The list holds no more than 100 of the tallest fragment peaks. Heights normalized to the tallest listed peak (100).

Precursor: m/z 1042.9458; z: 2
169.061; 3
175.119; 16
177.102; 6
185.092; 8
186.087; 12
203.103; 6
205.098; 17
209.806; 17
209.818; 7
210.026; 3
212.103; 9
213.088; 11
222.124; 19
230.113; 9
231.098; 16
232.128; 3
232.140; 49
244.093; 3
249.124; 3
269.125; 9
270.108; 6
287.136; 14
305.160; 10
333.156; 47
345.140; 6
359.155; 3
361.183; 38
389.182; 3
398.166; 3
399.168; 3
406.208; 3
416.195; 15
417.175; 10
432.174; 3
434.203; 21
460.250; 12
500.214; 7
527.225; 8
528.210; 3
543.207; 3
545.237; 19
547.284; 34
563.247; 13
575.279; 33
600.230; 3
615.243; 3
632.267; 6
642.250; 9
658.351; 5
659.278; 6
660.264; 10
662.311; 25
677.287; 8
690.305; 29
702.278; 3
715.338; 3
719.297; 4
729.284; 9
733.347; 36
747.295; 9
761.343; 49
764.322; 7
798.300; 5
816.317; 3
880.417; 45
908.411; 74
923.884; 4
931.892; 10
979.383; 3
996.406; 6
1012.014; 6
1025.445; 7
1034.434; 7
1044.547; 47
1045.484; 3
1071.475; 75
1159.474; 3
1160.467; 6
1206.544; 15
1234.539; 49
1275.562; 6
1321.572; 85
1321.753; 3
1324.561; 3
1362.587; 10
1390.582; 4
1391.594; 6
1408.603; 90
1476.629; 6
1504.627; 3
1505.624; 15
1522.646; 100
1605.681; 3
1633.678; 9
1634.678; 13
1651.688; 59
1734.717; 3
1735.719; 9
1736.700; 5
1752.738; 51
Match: FGQTENSSYYFADS[Formyl]VEGR
Posterior probability: 80%
Other contenders: none found
Observed mass: 2083.877 Da
Assigned peaks:
mz,ion
175.119,y1
177.102,a2
186.087,int GQ
203.103,int TE-CO
205.098,b2
212.103,int QT-H2O
213.088,int TE-H2O
230.113,int QT
231.098,int TE
232.140,y2
244.093,int EN
269.125,int GQT-H2O
287.136,int GQT
305.160,a3
333.156,b3
345.140,int TEN
359.155,int QTE
361.183,y3
406.208,a4
416.195,b4-H2O
417.175,b4-NH3
432.174,int TENS
434.203,b4
460.250,y4
545.237,b5-H2O
563.247,b5
575.279,y5
659.278,b6-H2O
660.264,b6-NH3
677.287,b6
690.305,y6
747.295,b7-NH3
761.343,y7
764.322,b7
908.411,y8
931.892,y16-H2O(2+)
996.406,b9-H2O
1034.434,parent-NH3(2+)
1071.475,y9
1159.474,b10-H2O
1234.539,y10
1321.572,y11
1390.582,y12-H2O
1391.594,y12-H2O iso1
1408.603,y12
1504.627,y13-H2O
1505.624,y13-NH3
1522.646,y13
1633.678,y14-H2O
1634.678,y14-H2O iso1
1651.688,y14
1734.717,y15-H2O
1735.719,y15-NH3
1752.738,y15

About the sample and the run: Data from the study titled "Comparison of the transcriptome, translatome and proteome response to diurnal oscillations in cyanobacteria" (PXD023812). Sample from Synechocystis sp. PCC 6803 substr. GT-I. Experimental condition: strain: PCC 6803 substrain GT-I; material: cells; medium: BG-11; setting: turbidostat photobioreactor, artificial day-night light regime, 7% CO2. The digesting enzyme was trypsin. Mass spectrometer Q Exactive HF, fragmentation HCD.